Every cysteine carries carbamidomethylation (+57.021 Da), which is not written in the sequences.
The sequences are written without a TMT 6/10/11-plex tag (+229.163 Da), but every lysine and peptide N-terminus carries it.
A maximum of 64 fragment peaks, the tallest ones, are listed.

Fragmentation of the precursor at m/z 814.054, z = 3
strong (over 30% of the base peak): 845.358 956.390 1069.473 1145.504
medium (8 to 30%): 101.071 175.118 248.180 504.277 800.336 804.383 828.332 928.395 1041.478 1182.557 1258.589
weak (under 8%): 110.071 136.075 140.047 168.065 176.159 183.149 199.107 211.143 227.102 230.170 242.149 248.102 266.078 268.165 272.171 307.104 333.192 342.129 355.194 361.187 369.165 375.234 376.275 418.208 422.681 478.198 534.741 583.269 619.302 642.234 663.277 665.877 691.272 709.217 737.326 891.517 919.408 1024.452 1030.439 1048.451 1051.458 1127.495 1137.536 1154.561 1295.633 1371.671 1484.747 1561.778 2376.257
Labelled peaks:
175.118,y(1)
375.234,y(3)
504.277,y(4)
619.302,y(5)
804.383,y(7)
919.408,y(8)
1048.451,y(9)
1145.504,y(10)
1258.589,y(11)
1371.671,y(12)
1484.747,y(13)
845.358,b(5)
956.390,b(6)
1069.473,b(7)
1182.557,b(8)
1295.633,b(9)
1030.439,y(9)-H2O
1127.495,y(10)-H2O
1051.458,b(7)-H2O
583.269,b(8)-NH3++
1024.452,b(16)-H2O++
928.395,a(6)
1041.478,a(7)
1154.561,a(8)
183.149,internal LP-CO
199.107,internal PE-CO
211.143,internal LP
227.102,internal PE
342.129,internal PED
642.234,internal PEDGQD
101.071,immonium Q
110.071,immonium H
230.170,whole tag
Best match: CASCHQ[-17.0265]LILPEDGQDETVR
How sure: favoured
Alternatives: none found
Neutral mass: 2439.140 Da

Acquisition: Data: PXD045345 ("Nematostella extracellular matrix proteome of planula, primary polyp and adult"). Sample species: Nematostella vectensis. For digestion, trypsin was used. Recorded on Q Exactive.